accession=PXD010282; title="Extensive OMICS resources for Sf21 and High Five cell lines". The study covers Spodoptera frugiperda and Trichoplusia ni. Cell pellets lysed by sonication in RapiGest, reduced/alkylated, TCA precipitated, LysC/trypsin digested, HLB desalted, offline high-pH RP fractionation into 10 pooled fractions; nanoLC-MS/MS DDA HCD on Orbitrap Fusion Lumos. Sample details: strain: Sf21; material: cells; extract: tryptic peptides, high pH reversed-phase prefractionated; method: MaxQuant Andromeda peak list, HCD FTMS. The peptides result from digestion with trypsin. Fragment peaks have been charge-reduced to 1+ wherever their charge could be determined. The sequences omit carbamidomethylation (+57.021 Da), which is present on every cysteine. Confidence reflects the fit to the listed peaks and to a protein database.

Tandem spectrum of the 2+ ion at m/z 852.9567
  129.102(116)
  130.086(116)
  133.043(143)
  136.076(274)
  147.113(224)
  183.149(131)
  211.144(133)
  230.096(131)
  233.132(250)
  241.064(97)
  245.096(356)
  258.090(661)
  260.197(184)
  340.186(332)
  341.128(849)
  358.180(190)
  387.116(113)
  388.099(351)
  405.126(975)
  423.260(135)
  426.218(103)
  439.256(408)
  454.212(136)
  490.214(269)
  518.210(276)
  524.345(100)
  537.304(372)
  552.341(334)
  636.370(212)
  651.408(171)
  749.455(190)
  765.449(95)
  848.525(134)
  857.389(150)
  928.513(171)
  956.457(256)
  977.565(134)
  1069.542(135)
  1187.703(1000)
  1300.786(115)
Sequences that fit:
#1 CPM(ox)LPLEVLVNYIK | 99%
Mods: oxidation on M3
Molecular formula: C78H129N17O21S2
Calculated monoisotopic mass: 1703.8990 Da
Mass error: -0.1 ppm
Intensity explained: 89%
Cleavages seen: 11 of 13
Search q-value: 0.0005
Protein match: E3 ubiquitin-protein ligase (LOC118264759, A0A2H1VK71)
Residues whose order the peaks leave open: C1-P2, P5-L6
Ions assigned:
  129.102(116) (y1-H2O)
  130.086(116) (y1-NH3)
  133.043(143) (a1)
  136.076(274) (imm. Y)
  147.113(224) (y1)
  183.149(131) (internal LP-CO)
  211.144(133) (internal LP)
  230.096(131) (a2)
  233.132(250) (?)
  241.064(97) (?)
  245.096(356) (internal PM(ox))
  258.090(661) (b2)
  260.197(184) (y2)
  340.186(332) (internal PLE)
  341.128(849) (b3-CH4SO)
  358.180(190) (internal PM(ox)L)
  387.116(113) (b3-H2O)
  388.099(351) (?)
  405.126(975) (b3)
  423.260(135) (y3)
  426.218(103) (?)
  439.256(408) (internal PLEV)
  454.212(136) (b4-CH4SO)
  490.214(269) (a4)
  518.210(276) (b4)
  524.345(100) (?)
  537.304(372) (y4)
  552.341(334) (internal PLEVL)
  636.370(212) (y5)
  651.408(171) (internal PLEVLV)
  749.455(190) (y6)
  765.449(95) (?)
  848.525(134) (y7)
  857.389(150) (b7)
  928.513(171) (?)
  956.457(256) (b8)
  977.565(134) (y8)
  1069.542(135) (b9)
  1187.703(1000) (y10)
  1300.786(115) (y11)